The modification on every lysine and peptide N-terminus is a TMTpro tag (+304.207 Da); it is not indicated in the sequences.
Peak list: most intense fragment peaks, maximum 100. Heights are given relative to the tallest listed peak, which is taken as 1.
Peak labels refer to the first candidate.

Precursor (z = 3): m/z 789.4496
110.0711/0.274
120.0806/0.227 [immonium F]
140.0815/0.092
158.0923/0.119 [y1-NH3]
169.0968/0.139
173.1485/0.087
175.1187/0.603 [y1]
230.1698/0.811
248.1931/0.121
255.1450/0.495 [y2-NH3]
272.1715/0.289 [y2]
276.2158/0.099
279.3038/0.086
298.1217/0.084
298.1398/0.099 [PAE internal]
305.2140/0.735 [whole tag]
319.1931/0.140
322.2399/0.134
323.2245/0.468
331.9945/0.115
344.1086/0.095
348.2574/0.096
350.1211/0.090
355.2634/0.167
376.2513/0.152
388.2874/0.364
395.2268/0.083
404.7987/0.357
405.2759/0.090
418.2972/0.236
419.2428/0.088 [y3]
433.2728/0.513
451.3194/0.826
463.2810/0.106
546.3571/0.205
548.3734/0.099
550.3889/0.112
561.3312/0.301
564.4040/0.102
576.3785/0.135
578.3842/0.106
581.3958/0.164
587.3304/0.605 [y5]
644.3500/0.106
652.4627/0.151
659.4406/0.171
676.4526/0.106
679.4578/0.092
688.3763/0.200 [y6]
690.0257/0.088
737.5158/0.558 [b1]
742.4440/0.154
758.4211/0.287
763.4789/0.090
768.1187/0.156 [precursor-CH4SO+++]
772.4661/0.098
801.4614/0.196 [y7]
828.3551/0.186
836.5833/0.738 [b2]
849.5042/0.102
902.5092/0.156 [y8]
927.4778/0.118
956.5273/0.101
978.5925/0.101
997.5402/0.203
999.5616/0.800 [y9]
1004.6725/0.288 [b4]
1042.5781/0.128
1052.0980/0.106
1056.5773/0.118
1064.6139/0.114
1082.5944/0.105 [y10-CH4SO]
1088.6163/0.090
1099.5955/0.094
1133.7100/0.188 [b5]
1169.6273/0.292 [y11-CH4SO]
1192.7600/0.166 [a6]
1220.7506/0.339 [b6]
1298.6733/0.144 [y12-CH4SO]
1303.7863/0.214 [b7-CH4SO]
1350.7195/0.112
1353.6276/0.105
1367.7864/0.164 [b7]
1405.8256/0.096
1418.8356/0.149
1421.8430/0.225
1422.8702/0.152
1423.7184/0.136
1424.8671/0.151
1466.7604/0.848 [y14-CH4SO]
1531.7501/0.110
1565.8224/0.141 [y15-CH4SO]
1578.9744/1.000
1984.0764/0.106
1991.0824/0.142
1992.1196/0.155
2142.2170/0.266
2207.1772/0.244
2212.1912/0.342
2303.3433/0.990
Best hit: KVPAESM[Oxidation]PTLTPAFPR (confidence 0.99)
Modified residues: oxidation on M7
Chemical formula: C95[13C]14H178N22[15N]4O29S
Matched intensity: 38%
Backbone bonds with an ion: 13 of 15
Protein match: Lysine-specific demethylase 3B (Kdm3b, Q6ZPY7)
Order not shown by the fragments: P3-A4, P12-A13

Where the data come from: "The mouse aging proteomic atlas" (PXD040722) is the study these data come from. The origin of the sample is Mus musculus. Sample conditions: strain: C57BL/6J; genotype: wild type; mixed in run: ages 6, 15, 24 and 30 months. The protease used was trypsin. MS instrument: Orbitrap Fusion Lumos.